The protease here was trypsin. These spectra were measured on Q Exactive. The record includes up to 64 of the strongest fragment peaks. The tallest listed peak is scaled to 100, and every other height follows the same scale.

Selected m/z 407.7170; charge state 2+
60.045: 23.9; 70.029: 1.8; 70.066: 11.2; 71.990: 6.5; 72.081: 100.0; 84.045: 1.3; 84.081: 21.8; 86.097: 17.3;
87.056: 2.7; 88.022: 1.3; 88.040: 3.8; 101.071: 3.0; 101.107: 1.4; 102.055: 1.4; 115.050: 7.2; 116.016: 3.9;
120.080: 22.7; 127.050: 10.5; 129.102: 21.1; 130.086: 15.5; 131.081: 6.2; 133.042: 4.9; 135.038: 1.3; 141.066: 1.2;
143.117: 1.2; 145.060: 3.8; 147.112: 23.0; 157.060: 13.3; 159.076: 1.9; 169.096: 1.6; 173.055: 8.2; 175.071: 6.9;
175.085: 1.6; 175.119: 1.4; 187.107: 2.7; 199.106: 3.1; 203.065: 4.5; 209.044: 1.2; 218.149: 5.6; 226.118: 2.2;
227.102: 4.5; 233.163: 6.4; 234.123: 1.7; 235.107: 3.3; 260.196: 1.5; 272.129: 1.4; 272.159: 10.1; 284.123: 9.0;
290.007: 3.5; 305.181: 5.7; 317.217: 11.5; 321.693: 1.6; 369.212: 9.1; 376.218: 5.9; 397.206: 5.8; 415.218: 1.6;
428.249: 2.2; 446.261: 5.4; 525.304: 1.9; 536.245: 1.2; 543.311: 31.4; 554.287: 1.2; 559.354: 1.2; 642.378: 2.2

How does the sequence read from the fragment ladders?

Taking the precursor at m/z 407.7170 with its charge of 2+, we get a neutral mass of 813.419 Da.

y ladder, starting at 19.018 for water plus a proton, read from the C-terminus:
y1 147.112: +128.094 = K
y2 260.196: +113.084 = L/I
y3 317.217: +57.021 = G
y4 446.261: +129.044 = E
y5 543.311: +97.050 = P
y6 642.378: +99.067 = V
Between the last y ion and the whole peptide (MH+): 172.05 = perhaps D + G (order unknown)

These steps get as far as [172.05]VPEGLK, leaving the gaps open. L is written for L/I.

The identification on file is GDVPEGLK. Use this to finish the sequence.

The gap of 172.05 is GD, calculated 172.048.
The whole peptide comes to 813.423 Da, against 813.419 measured.

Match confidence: 0.99
Peaks accounted for:
- 72.081: immonium V
- 543.311: y(5)
- 147.112: y(1)
- 84.081: immonium K-NH3
- 129.102: y(1)-H2O
- 86.097: immonium L/I
- 130.086: y(1)-NH3
- 317.217: y(3)
- 70.066: immonium P
- 272.159: y(5)^2+
- 284.123: int PEG
- 173.055: b(2)
- 397.206: int PEGL
- 446.261: y(4)
- 227.102: int PE
- 145.060: a(2)
- 88.040: immonium D
- 199.106: int PE-CO
- 642.378: y(6)
- 428.249: y(4)-H2O
- 525.304: y(5)-H2O
- 321.693: y(6)^2+
- 260.196: y(2)
- 102.055: immonium E
- 101.107: immonium K
- 84.045: immonium E-H2O